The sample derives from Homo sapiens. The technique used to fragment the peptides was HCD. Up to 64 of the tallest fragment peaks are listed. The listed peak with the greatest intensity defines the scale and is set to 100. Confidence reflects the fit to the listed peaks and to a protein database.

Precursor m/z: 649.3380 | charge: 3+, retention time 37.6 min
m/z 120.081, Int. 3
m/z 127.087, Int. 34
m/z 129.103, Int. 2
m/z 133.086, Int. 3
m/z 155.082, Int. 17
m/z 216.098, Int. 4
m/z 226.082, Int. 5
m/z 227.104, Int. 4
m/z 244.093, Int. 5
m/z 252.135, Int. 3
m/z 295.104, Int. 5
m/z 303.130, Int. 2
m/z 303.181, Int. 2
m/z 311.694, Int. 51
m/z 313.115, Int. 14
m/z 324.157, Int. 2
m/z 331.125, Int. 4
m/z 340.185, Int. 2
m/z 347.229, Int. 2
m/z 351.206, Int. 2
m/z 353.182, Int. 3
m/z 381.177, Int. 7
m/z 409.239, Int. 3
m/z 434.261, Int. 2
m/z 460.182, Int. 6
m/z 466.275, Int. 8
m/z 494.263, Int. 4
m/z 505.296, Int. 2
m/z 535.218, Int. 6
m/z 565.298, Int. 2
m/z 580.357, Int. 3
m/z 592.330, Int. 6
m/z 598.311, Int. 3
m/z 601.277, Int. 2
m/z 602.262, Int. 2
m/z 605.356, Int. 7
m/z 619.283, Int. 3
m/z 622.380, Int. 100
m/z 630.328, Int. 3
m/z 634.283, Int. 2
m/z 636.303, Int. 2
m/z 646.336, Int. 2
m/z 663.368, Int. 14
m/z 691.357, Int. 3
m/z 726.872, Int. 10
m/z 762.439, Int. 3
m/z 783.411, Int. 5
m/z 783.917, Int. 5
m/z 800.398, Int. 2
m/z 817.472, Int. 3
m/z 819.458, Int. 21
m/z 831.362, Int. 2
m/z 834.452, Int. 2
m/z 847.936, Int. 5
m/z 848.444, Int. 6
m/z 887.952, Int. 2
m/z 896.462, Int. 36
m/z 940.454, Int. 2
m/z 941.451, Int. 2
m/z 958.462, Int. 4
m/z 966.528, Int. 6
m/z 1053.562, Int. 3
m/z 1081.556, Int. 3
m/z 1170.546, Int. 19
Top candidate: GPPEIAQNFSAPDPPRPR (prob. 90%)
Chemical formula: C86H132N26O26
Calculated monoisotopic mass: 1944.9806 Da
Share of listed intensity explained: 63%
Protein match: Smoothelin-like protein 2 (SMTNL2, Q2TAL5)
Residues: 167-184
Peaks accounted for:
120.081 imm. F
127.087 a2
155.082 b2
227.104 internal PE
252.135 b3
303.181 y5-NH3^2
311.694 y5^2
324.157 internal PPE
340.185 internal PEI
353.182 a4
381.177 b4
494.263 b5
565.298 b6
605.356 y5-NH3
622.380 y5
630.328 y17^3
691.357 y12^2
726.872 y13^2
783.411 y14^2
783.917 y14^2 13C
834.452 y7
847.936 y15^2
848.444 y15^2 13C
887.952 y16-NH3^2
896.462 y16^2